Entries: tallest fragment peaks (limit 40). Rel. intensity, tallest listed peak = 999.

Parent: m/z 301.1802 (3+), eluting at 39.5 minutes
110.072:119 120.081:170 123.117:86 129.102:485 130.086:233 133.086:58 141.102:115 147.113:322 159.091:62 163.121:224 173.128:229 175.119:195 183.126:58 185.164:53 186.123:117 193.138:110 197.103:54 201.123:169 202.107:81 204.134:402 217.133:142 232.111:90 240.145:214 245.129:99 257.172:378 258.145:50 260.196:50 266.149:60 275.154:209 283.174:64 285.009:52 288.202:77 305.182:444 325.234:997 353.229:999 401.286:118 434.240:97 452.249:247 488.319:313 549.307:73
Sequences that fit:
- [+26.0157]-RGIPFTGK - good, 85%
- something else - speculative, 15%
Calculated monoisotopic mass: 900.5181 Da
Precursor mass error: +0.7 ppm
Matched intensity: 66%
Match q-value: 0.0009
Order not shown by the fragments: none
What each peak is:
110.072 119 ?
120.081 170 immonium F
123.117 86 ?
129.102 485 y1-18
130.086 233 y1-17
133.086 58 ?
141.102 115 ?
147.113 322 y1
159.091 62 ?
163.121 224 ?
173.128 229 ?
175.119 195 ?
183.126 58 b1
185.164 53 ?
186.123 117 y2-18
193.138 110 ?
197.103 54 ?
201.123 169 ?
202.107 81 ?
204.134 402 y2
217.133 142 b4-17^2
232.111 90 ?
240.145 214 b2
245.129 99 PF internal
257.172 378 ?
258.145 50 ?
260.196 50 ?
266.149 60 y5-18^2
275.154 209 y5^2
283.174 64 ?
285.009 52 ?
288.202 77 ?
305.182 444 y3
325.234 997 a3
353.229 999 b3
401.286 118 ?
434.240 97 y4-18
452.249 247 y4
488.319 313 ?
549.307 73 y5

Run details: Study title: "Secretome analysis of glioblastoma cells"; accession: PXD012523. The sample was prepared from Homo sapiens. Cleaved with trypsin. The fragmentation method was HCD, and the measurements were made on Q Exactive.